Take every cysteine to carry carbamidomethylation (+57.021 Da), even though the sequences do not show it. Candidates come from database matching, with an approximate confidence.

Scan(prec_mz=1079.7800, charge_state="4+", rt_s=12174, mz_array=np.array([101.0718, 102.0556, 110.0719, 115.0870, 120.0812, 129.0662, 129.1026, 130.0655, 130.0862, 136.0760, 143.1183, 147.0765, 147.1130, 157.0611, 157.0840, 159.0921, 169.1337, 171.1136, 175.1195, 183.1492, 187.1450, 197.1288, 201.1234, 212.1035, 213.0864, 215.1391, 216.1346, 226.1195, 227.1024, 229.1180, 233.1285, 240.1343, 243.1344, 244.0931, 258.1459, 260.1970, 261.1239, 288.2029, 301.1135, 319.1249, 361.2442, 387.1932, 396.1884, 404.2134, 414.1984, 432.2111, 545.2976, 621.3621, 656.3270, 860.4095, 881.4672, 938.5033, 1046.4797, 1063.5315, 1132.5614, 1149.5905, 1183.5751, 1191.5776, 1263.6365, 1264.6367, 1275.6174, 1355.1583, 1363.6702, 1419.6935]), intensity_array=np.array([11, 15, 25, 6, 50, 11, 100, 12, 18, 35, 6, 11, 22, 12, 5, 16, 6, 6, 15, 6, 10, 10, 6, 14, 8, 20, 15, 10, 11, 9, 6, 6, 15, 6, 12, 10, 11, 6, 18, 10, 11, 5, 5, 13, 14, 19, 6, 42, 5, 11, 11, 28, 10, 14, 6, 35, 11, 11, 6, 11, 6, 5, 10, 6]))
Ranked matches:
- SSSGLLEWESKSDALETLGFLN[+0.9840]HYQMKNPNGPYPYTLK - 0.40
- SSSGLLEWESKSDALETLGFLNHYQMKNPNGPYPYTLK at M+1 - 0.20
- SSSGLLEWESKSDALETLGFLNHYQ[+0.9840]MKNPNGPYPYTLK - 0.15
- SSSGLLEWESKSDALETLGFLNHYQMKN[+0.9840]PNGPYPYTLK - 0.05
Protein's organism: Homo sapiens
Fragment matches (top candidate): imm Q (101.0718), imm E (102.0556), imm H (110.0719), imm F (120.0812), y1-H2O (129.1026), y1-NH3 (130.0862), imm Y (136.0760), internal GL-CO (143.1183), a2 (147.0765), y1 (147.1130), b2-H2O (157.0611), imm W (159.0921), internal GL (171.1136), internal TL-CO (187.1450), internal TL-H2O (197.1288), internal LN[+0.9840]-CO (201.1234), internal NP (212.1035), internal TL (215.1391), internal SK (216.1346), internal LN[+0.9840] (229.1180), internal PY-CO (233.1285), internal SGL-H2O (240.1343), internal LE (243.1344), b3-H2O (244.0931), internal SGL (258.1459), y2 (260.1970), internal PY (261.1239), b4-H2O (301.1135), b4 (319.1249), y3 (361.2442), a5 (404.2134), b5-H2O (414.1984), b5 (432.2111), b6 (545.2976), y5 (621.3621), b7-H2O (656.3270), b8 (860.4095), y8 (938.5033), y10-NH3 (1132.5614), y10 (1149.5905), b22++ (1183.5751), y11 (1263.6365), y23-NH3++ (1355.1583), y23++ (1363.6702)

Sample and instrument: The biological source of the sample is Homo sapiens. Experimental condition: material: peripheral blood mononuclear cells; treatment: untreated control; extract: nuclear proteins; method: Q Exactive LC-MS/MS. Cleavage enzyme: trypsin. The fragmentation method was HCD.